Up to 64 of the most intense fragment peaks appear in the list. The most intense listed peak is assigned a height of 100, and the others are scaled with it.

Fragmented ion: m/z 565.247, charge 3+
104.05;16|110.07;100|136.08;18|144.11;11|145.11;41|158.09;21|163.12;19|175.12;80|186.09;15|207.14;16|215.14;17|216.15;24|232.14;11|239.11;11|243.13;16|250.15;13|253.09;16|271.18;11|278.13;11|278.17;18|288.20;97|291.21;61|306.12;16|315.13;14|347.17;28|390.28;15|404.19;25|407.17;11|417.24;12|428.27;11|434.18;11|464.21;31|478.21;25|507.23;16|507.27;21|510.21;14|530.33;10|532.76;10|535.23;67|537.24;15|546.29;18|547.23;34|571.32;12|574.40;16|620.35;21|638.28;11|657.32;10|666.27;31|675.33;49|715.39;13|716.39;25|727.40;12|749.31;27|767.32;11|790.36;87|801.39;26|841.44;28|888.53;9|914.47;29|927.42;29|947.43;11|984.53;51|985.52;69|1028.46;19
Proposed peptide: (+144.10)-SDGMMTHDEEELR (high)
Chemical formula: C64[13C]3H108N19[15N]O27S2 | Matched intensity: 55% | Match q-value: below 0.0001 | Order taken from the database: none
Labelled peaks: 104.05 imm. M, 110.07 imm. H, 145.11 whole tag, 158.09 y1-NH3, 175.12 y1, 215.14 internal EL-CO, 232.14 b1, 239.11 internal TH, 243.13 internal EL, 253.09 internal HD, 271.18 y2-NH3, 288.20 y2, 347.17 b2, 404.19 b3, 417.24 y3, 464.21 y7^2+, 510.21 b8^2+, 535.23 b4, 546.29 y4, 638.28 a5, 657.32 y5-H2O, 666.27 b5, 675.33 y5, 749.31 b6-H2O, 767.32 b6, 790.36 y6, 927.42 y7, 1028.46 y8

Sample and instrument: Sample: Mus musculus. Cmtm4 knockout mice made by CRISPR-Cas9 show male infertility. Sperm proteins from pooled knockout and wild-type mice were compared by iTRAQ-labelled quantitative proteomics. Sample conditions: material: sperm; itraq mix: Cmtm4 knockout and wild type. Peptides were generated by digestion with trypsin. Instrument used: Q Exactive.